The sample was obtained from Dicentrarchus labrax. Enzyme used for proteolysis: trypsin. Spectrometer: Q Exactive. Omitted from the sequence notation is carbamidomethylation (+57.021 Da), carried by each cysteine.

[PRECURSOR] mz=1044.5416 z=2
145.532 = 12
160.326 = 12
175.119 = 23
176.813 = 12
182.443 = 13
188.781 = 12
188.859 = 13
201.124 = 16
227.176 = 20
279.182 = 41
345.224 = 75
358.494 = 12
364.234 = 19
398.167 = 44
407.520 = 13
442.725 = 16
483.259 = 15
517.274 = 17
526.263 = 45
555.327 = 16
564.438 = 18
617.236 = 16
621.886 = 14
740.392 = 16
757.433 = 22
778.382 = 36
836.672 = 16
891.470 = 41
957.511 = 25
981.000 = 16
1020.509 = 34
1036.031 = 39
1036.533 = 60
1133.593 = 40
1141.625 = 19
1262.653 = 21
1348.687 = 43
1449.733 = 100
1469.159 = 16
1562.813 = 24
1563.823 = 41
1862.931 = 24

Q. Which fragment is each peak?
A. 175.12 -> y1 +R | 345.22 -> y3 +LG | 517.27 -> y5 +GD | 778.38 -> y7 +NF | 891.47 -> y8 +I | 1020.51 -> y9 +E | 1133.59 -> y10 +L | 1348.69 -> y12 +SQ | 1449.73 -> y13 +T | 1562.81 -> y14 +I | 1862.93 -> y17 +AND | 526.26 -> b5 | 740.39 -> b7 +IT | 279.18 -> b3-H2O | 1036.03 -> parent-NH3^2 | 398.17 -> internal PAND | 1036.53 -> parent-NH3^2 iso1 | 1563.82 -> y14 iso1

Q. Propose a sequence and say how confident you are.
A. KPANDITSQLEINFGDLGR
Confidence in the match: confident
Close rivals: -

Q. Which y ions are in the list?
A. y1, y3, y5, y7, y8, y9, y10, y12, y13, y14 and y17.

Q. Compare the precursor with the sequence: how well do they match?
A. Computed m/z 1044.5396, giving +1.9 ppm error.

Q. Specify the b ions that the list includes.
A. b5 and b7.

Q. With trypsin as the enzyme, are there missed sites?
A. No missed sites.